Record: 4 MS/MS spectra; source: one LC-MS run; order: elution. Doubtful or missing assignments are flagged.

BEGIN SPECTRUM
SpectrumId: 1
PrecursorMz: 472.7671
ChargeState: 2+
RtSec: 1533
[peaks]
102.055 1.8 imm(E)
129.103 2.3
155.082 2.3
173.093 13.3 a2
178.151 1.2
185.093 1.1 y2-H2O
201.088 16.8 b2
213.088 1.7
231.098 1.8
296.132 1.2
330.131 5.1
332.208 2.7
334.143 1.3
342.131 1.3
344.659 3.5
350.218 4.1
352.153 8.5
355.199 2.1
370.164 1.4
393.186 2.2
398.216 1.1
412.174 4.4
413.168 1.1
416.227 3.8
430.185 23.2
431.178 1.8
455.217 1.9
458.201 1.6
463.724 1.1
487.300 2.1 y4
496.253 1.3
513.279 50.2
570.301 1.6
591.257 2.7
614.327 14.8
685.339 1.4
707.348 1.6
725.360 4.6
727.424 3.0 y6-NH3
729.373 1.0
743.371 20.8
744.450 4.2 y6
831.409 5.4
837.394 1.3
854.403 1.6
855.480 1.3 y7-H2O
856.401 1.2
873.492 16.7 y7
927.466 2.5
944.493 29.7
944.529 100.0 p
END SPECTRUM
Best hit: AETRKRSP (likely, 75%)
Precursor neutral mass: 943.520 Da
Another precursor seems to contribute: AEETPGSRP/2 at m/z 472.23, with 330.13 b3 | 416.23 y4 | 431.18 b4 | 513.28 y5 | 614.33 y6 | 743.37 y7

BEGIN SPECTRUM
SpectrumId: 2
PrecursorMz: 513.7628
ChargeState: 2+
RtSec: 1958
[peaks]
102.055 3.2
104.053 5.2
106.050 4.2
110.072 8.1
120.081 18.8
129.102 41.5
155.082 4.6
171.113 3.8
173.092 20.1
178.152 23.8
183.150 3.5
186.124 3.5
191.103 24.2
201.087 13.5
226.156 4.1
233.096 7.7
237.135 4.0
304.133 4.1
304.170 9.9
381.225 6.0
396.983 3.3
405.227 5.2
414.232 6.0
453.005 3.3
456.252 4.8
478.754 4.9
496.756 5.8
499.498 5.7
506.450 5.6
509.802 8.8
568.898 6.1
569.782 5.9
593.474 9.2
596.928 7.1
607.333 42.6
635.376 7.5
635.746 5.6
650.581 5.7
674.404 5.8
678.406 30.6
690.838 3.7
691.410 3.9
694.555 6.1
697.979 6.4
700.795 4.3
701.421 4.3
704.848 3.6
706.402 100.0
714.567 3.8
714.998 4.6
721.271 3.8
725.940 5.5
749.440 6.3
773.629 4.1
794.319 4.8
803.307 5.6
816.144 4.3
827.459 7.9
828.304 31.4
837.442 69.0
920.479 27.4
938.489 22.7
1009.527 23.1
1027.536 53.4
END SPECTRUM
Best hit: none found
Precursor neutral mass: 1025.511 Da

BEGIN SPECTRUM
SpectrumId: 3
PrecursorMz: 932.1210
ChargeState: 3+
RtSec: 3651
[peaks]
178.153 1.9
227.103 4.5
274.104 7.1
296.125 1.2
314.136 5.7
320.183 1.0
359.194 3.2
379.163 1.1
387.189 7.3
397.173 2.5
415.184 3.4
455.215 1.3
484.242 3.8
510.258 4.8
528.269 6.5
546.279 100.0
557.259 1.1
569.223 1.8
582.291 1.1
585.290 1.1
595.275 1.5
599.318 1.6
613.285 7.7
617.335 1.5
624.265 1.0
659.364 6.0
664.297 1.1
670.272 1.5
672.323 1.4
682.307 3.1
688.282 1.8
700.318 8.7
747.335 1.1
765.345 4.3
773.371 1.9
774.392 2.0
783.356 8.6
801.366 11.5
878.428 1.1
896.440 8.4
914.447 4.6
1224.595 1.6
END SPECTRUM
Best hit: no reliable match
Precursor neutral mass: 2793.341 Da

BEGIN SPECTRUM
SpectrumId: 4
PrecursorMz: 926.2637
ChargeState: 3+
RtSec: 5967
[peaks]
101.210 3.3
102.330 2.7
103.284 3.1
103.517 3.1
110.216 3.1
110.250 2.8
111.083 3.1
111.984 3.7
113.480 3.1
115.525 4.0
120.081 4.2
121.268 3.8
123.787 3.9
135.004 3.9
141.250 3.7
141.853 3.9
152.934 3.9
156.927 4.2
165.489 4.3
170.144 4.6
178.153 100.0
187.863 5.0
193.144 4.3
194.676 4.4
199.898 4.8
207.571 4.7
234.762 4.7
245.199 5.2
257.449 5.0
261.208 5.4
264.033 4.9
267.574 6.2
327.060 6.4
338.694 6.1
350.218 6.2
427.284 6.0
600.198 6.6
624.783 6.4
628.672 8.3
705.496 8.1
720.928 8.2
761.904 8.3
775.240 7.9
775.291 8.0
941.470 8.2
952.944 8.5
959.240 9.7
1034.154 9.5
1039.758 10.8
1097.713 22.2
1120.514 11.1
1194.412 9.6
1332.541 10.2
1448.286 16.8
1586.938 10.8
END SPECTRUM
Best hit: no reliable match
Precursor neutral mass: 2775.769 Da

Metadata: Derived from Homo sapiens. Immunopeptidomics of HLA class I peptides from HCT116 colon cancer cells treated with the PRMT5 inhibitor T1-44 or DMSO vehicle. The aim is to find retained-intron-derived peptides presented on MHC class I after PRMT5 inhibition. Sample conditions: strain: HCT116; material: colon cancer cells. The peptides were analyzed without enzymatic digestion. Mass spectrometer: Orbitrap Fusion Lumos.